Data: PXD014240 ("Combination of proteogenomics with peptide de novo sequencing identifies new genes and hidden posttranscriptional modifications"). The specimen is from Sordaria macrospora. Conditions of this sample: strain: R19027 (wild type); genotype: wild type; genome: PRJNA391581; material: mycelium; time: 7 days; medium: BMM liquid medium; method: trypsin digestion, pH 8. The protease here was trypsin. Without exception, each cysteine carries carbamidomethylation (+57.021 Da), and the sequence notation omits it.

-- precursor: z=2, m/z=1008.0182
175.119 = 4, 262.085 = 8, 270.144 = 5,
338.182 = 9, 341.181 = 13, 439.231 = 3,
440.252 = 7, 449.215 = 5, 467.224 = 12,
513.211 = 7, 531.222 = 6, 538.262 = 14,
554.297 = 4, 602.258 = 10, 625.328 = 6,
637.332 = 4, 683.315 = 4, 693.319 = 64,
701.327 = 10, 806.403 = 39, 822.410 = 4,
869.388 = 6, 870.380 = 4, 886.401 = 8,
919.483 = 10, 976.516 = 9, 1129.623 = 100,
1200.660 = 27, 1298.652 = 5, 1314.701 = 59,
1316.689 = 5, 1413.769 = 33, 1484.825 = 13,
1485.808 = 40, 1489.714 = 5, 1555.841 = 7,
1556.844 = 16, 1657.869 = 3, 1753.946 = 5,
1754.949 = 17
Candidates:
1. GGM[Oxidation]PTAAVNAPLILPEEYR [secure, 99%]
Mods: oxidation on M3
Molecular formula: C89H143N23O28S
Precursor error: +1.2 ppm
Backbone bonds with an ion: 13 of 18
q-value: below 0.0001
Protein: D-3-phosphoglycerate dehydrogenase (SMACR_03452, A0A8S8ZXM4)
Protein positions: 369-387
Taxon: Sordaria macrospora
Residues whose order the peaks leave open: G1-M3, P4-T5, P11-L12, P15-E16
Ion assignments:
y_1: 175.119
b_3: 262.085
internal PTA: 270.144
y_2: 338.182
internal PTAA: 341.181
internal PTAAV: 440.252
y_3-18: 449.215
y_3: 467.224
b_6-18: 513.211
b_6: 531.222
b_7-64: 538.262
b_7: 602.258
b_8-64: 637.332
b_8-18: 683.315
y_5: 693.319
b_8: 701.327
y_6: 806.403
b_10-64: 822.410
b_10-17: 869.388
b_10: 886.401
y_7: 919.483
y_9: 1129.623
y_10: 1200.660
y_11: 1314.701
y_12: 1413.769
y_14: 1555.841
y_16: 1753.946